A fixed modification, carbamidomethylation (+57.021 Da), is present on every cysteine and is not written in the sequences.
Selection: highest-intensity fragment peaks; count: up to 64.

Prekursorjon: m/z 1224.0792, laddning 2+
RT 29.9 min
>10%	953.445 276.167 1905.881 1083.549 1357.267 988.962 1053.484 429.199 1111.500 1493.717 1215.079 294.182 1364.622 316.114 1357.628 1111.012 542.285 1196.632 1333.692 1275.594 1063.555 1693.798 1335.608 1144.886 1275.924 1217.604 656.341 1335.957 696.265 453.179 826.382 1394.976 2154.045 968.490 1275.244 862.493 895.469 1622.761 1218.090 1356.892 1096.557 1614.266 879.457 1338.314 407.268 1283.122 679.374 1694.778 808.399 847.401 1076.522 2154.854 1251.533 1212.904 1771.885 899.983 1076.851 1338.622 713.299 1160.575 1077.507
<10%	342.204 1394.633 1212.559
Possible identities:
1. LLDEAPDAECHLGFAENSALFK (0.99)
Modified residues: only the fixed ones; Monoisotopic mass: 2446.1475 Da; Backbone bonds with an ion: 14 of 21; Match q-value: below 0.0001; From protein: Beta sliding clamp (dnaN, Q1DFQ6); Organism: Myxococcus xanthus; Neutral mass: 2446.144 Da; Order taken from the database: P6-D7, G13-F14, A15-E16, N17-A19, F21-K22
Annotation: y2 (294.18) | y3 (407.27) | y6 (679.37) | y8 (879.46) | y10 (1083.55) | y11 (1196.63) | y12 (1333.69) | y13 (1493.72) | y14 (1622.76) | y15 (1693.80) | y15(2+) (847.40) | y17 (1905.88) | y17(2+) (953.45) | y18(2+) (988.96) | y19(2+) (1053.48) | y20(2+) (1111.01) | b3 (342.20) | b5 (542.29) | b11 (1251.53) | b12 (1364.62) | b20(2+) (1077.51) | prec-H2O(2+) (1215.08) | DEA internal (316.11) | LDEA internal (429.20)

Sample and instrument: The material is from Myxococcus xanthus DK 1622. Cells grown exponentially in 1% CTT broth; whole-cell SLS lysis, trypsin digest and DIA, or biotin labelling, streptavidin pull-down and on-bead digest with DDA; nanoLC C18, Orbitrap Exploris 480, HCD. Protein cleavage by trypsin. Acquisition details: instrument Orbitrap Exploris 480, fragmentation HCD.